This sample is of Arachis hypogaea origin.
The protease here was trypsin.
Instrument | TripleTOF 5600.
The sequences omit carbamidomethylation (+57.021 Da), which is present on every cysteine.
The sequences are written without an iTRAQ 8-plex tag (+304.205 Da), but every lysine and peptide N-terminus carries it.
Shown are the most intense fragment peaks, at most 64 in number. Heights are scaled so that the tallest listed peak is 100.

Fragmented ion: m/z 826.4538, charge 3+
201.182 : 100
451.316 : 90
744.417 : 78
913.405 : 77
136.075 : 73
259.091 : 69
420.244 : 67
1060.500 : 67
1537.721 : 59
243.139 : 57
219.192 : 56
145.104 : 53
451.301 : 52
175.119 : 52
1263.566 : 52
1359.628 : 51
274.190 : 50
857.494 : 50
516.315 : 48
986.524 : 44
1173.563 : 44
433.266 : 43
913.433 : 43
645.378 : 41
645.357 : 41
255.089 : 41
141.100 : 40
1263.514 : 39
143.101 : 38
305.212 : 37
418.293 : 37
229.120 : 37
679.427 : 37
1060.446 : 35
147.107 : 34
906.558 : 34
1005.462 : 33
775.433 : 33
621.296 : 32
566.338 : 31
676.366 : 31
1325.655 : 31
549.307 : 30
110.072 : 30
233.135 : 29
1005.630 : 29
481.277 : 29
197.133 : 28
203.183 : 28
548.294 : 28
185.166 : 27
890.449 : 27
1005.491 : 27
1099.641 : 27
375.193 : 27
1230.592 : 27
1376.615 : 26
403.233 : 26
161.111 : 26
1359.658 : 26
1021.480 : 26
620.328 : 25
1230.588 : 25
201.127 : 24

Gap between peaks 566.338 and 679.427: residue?
The residue mass of leucine or isoleucine (L/I) is 113.084, which matches the gap of 113.089.

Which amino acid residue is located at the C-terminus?
That is lysine (K).

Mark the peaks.
136.075 (imm(Y)), 305.212 (tag ion), 420.244 (b1), 451.316 (y1), 566.338 (y2), 679.427 (y3), 906.558 (y5), 913.433 (b6), 1005.630 (y6), 1060.500 (b7), 1173.563 (b8), 1230.592 (b9), 1359.628 (b10)

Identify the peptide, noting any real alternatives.
DGSGYEFLGEIVVQLDK [99%]

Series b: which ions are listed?
b1, b6, b7, b8, b9 and b10.